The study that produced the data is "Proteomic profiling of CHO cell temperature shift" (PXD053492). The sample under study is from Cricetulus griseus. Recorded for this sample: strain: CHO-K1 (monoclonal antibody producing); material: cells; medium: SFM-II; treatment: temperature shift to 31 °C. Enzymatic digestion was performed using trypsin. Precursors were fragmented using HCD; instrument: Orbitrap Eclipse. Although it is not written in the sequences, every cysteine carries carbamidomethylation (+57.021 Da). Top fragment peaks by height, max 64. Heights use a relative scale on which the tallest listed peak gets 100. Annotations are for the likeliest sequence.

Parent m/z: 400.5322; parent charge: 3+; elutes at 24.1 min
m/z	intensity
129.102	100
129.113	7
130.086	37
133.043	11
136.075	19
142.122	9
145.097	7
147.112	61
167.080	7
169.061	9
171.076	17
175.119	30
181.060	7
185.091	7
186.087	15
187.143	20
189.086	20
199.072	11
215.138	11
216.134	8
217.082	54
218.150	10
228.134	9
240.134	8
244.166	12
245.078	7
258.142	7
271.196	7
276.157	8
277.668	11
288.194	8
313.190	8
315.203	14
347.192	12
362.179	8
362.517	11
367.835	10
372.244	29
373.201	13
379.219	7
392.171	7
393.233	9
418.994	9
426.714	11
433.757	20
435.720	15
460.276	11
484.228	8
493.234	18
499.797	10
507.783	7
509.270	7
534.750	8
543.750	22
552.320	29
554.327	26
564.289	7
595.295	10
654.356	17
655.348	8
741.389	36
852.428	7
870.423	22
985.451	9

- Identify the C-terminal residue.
  It is lysine (K).

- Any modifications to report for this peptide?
  Modifications to report: none.

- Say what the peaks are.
  y1-H2O 129.102, y1-NH3 130.086, y1 147.112, a2 187.143, b2 215.138, y2-H2O 258.142, y2 276.157, y3 347.192, y8-H2O++ 426.714, y8++ 435.720, y4 460.276, y9-H2O++ 484.228, y9++ 493.234, y10-H2O++ 534.750, y10++ 543.750, y6 654.356, y7 741.389, y8-H2O 852.428, y8 870.423, y9 985.451

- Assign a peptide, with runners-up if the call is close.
  ITDESGHLAEK (confidence 99%)

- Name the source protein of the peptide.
  YLP motif-containing protein 1 (Ylpm1, A0A8C2M6C3), residues 2106 to 2116 (shared; other genes: 1).

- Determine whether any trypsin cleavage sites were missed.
  There are none.

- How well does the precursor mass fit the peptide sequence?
  Error -6.8 ppm vs. calculated m/z 400.5349.